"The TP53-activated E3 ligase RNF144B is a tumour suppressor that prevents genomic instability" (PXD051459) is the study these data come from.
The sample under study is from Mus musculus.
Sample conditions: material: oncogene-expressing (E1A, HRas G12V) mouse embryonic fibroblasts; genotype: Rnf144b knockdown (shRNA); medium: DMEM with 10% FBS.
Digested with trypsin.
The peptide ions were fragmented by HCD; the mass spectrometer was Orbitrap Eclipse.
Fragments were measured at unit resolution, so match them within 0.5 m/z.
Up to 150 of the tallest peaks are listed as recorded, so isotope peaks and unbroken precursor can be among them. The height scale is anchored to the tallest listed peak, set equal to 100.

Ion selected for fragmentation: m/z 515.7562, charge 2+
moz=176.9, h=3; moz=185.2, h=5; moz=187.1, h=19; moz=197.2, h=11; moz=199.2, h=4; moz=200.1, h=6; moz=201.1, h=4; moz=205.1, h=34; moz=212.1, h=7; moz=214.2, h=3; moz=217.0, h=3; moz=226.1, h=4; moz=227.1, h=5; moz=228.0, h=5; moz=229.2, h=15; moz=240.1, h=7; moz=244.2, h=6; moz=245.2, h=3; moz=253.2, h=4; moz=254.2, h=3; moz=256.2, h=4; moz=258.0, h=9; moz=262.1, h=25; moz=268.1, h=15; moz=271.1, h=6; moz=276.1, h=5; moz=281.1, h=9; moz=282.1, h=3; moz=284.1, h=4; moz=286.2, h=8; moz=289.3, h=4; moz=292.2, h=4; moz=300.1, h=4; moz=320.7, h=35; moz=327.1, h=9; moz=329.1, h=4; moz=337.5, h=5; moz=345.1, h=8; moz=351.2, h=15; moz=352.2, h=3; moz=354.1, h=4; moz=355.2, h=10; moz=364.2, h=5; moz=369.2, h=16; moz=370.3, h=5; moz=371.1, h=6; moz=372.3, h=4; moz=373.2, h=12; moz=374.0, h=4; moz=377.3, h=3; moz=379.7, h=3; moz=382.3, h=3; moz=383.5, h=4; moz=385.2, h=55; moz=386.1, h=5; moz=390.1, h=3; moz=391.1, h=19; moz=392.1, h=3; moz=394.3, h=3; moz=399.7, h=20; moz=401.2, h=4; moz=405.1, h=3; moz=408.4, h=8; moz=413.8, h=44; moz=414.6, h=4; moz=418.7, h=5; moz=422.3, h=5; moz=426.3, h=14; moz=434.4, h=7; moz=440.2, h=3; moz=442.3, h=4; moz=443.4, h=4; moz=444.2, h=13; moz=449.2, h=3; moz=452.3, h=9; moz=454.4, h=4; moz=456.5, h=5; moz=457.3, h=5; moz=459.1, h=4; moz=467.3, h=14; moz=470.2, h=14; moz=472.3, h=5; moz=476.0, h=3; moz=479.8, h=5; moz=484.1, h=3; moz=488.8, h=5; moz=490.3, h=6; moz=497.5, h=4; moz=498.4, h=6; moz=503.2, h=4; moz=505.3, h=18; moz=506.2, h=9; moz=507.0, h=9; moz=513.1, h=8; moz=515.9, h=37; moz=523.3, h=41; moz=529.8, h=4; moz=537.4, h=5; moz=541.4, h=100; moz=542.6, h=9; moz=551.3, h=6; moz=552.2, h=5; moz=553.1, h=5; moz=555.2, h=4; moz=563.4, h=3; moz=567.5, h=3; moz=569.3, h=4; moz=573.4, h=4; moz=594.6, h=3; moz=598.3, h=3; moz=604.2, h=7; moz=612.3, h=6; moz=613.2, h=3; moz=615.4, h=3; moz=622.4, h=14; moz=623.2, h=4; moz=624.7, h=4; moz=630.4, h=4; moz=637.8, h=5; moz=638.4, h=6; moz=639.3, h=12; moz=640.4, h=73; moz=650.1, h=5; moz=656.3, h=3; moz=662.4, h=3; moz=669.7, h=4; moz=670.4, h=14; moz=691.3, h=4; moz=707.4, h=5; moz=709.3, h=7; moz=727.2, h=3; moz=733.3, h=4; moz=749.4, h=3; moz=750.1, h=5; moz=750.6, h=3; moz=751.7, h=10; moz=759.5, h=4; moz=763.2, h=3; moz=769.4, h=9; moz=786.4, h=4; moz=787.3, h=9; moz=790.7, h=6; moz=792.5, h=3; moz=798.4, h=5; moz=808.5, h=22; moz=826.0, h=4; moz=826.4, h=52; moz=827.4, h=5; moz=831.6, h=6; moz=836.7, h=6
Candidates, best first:
* PVATTAVEGAD (0.99)
Modified residues: none
Elemental formula: C43H71N11O18
Bond coverage: 8 of 10
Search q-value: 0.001
Assignments:
y2-H2O: 187.1
b2: 197.2
y2: 205.1
y3: 262.1
b3: 268.1
b4-H2O: 351.2
b4-H2O M+1: 352.2
b4: 369.2
b4 M+1: 370.3
y4-H2O: 373.2
y4-H2O M+1: 374.0
y4: 391.1
y4 M+1: 392.1
b5-H2O: 452.3
b5: 470.2
y5-H2O: 472.3
b6-H2O: 523.3
b6: 541.4
b7-H2O: 622.4
b7-H2O M+1: 623.2
b7: 640.4
b8: 769.4
b9-H2O: 808.5
b9: 826.4
b9 M+1: 827.4